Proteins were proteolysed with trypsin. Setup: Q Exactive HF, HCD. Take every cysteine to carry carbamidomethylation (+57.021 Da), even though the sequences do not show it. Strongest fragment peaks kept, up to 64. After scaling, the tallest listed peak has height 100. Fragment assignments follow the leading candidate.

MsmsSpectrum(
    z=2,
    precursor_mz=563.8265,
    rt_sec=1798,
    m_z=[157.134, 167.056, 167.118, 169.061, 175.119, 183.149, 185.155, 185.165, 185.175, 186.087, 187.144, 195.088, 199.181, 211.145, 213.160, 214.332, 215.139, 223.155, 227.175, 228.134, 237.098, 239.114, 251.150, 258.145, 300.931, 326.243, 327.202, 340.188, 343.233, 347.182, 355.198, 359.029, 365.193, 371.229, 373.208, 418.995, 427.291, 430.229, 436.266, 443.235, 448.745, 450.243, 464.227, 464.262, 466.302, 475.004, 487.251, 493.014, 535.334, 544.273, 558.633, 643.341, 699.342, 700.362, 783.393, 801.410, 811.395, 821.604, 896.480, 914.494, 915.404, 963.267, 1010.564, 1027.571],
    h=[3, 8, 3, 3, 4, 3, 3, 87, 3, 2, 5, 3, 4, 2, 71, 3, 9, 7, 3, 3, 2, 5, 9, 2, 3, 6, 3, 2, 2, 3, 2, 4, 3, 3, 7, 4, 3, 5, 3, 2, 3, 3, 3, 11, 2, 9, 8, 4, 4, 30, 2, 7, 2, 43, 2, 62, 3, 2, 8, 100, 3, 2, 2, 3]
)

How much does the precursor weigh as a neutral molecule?
Taking the proton mass 1.00728 off the m/z and then multiplying by 2 gives 1125.638 Da.

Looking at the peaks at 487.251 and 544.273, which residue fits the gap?
The peaks are 57.022 apart, matching glycine (G) with residue mass 57.021.

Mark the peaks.
y_3 +PEK: 373.208
y_4 +G: 430.229
y_5 +G: 487.251
y_6 +G: 544.273
y_7 +V: 643.341
y_8 +G: 700.362
y_9 +T: 801.410
y_10 +L: 914.494
y_11 +I: 1027.571
b_2 +VI: 213.160
b_3 +L: 326.243
b_4 +T: 427.291
y_2-H2O: 258.145
y_3-H2O: 355.198
y_9-H2O: 783.393
y_10-H2O: 896.480
y_10-H2O 2+: 448.745
b_5-H2O: 466.302
a_2: 185.165
internal-LT-CO: 187.144
internal-IL-CO: 199.181
internal-LT: 215.139
internal-IL: 227.175
internal-LTGV: 371.229

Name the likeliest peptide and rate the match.
VILTGVGGGPEK, high

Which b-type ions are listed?
b2, b3 and b4.